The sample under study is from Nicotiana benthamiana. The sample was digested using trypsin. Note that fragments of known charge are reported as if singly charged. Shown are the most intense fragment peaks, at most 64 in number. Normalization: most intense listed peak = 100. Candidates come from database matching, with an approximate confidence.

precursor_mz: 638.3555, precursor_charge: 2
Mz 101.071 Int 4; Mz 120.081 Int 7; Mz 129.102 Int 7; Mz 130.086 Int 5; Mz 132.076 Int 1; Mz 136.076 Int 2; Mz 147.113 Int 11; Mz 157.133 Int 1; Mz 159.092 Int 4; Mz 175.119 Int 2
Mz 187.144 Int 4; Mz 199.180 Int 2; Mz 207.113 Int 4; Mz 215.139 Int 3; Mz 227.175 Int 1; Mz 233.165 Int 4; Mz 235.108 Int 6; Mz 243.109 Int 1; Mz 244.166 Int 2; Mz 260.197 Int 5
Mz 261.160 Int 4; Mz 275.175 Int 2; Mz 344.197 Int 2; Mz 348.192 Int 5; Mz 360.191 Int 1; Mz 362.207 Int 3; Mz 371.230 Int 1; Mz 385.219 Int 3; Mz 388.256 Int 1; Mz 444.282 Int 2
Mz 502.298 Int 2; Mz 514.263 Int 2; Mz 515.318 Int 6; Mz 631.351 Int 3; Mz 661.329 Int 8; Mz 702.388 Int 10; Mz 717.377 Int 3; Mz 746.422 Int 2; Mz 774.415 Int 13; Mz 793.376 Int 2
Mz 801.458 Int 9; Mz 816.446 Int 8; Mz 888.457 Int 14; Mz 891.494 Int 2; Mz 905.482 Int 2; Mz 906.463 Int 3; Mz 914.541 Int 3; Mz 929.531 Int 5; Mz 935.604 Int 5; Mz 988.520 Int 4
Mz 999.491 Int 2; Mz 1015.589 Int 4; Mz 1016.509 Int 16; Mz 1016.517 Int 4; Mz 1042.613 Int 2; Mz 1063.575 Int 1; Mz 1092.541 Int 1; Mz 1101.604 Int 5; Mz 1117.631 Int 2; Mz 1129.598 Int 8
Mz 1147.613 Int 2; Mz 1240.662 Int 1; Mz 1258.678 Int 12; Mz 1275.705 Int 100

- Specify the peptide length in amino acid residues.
  Residue count: 10.

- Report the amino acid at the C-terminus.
  K = lysine.

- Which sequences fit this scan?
  - RLDEFLNQLK [99%]

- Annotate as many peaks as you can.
  imm(Q) at 101.07 | imm(F) at 120.08 | y1-H2O at 129.10 | y1-NH3 at 130.09 | y1 at 147.11 | y2 at 260.20 | y3-NH3 at 371.23 | b3 at 385.22 | y3 at 388.26 | y4 at 502.30 | b4 at 514.26 | b5 at 661.33 | a6 at 746.42 | b6 at 774.42 | b7 at 888.46 | y7 at 891.49 | a8 at 988.52 | b8-NH3 at 999.49 | b8 at 1016.52 | a9 at 1101.60 | b9 at 1129.60 | prec at 1275.71